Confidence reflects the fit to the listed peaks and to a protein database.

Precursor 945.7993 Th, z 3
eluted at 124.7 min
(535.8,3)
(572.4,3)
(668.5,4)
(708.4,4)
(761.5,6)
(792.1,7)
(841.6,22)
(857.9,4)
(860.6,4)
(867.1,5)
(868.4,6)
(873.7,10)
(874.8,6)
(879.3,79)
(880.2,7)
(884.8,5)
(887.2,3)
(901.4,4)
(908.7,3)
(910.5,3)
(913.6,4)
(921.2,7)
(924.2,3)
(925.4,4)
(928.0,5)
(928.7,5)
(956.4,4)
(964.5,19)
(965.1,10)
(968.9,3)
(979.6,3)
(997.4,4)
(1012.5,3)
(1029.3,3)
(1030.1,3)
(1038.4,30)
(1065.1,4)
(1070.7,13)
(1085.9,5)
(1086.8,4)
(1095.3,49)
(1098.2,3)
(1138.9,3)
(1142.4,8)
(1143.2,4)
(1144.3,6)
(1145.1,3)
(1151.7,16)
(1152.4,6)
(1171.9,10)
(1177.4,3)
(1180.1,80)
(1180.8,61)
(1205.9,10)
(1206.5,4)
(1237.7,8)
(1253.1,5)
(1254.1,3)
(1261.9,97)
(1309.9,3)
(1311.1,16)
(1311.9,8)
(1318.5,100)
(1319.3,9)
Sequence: TVLYGLNFSEEDFNK[+8.0142]PINDFSGGQK[+8.0142]
Chance of being right: 0.99
Modified residues: a heavy SILAC label on K15 and a heavy SILAC label on K25
Monoisotopic mass: 2834.3734 Da
Precursor error: +0.9 ppm
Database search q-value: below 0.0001
Source protein: ABC transporter, ATP-binding protein (NWMN_1954, A0A0H3K9N2)
Precursor neutral mass: 2834.376 Da
Ions assigned: 761.5 (b7); 792.1 (y14 2+); 841.6 (y22 3+); 879.3 (y23 3+); 964.5 (y17 2+); 1038.4 (y18 2+); 1070.7 (y10); 1095.3 (y19 2+); 1151.7 (y20 2+); 1180.1 (y21 2+); 1206.5 (y11); 1261.9 (y22 2+); 1318.5 (y23 2+)

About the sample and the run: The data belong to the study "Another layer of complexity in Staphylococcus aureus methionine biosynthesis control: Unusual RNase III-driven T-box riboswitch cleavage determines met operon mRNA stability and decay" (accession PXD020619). Taxon: Staphylococcus aureus subsp. aureus str. Newman. The protein sample was treated with trypsin for digestion. Fragmentation by CID. Fragment m/z values are accurate only to about 0.5.